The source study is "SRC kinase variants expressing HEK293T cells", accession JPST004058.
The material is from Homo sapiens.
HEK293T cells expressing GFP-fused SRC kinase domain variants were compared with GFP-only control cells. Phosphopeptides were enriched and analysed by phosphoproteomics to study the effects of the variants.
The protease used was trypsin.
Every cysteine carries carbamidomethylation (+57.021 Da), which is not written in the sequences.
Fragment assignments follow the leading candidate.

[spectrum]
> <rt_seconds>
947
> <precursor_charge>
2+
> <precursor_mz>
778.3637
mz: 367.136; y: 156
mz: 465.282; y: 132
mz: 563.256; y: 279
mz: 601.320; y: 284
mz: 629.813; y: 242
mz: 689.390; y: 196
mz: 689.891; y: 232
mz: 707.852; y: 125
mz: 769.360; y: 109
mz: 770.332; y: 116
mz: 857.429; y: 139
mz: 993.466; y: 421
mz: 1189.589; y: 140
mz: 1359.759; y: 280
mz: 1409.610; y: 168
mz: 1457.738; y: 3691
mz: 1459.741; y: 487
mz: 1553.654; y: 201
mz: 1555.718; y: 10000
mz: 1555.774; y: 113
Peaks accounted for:
- 601.320: y5
- 993.466: y8 +PKS(ph)
- 1189.589: y10 +PV
- 367.136: b3 +AKS(ph)
- 563.256: b5 +PV
- 1409.610: b12
- 629.813: y11-H3PO4^2
- 465.282: b5-H3PO4
- 857.429: b8-H3PO4
- 769.360: prec-H2O^2
- 1555.718: prec
Top candidate: AKS(ph)PVPKS(ph)PVEEK
Confidence in the match: 0.90
Chemical formula: C62H108N16O26P2 | Precursor error: +2.1 ppm | Source protein: Neurofilament medium polypeptide (NEFM, P07197) | Position in protein: 613-625 | Taxon: Homo sapiens | Precursor neutral mass: 1554.713 Da | Order not shown by the fragments: A1-S3, P4-V5, P6-S8, P9-E12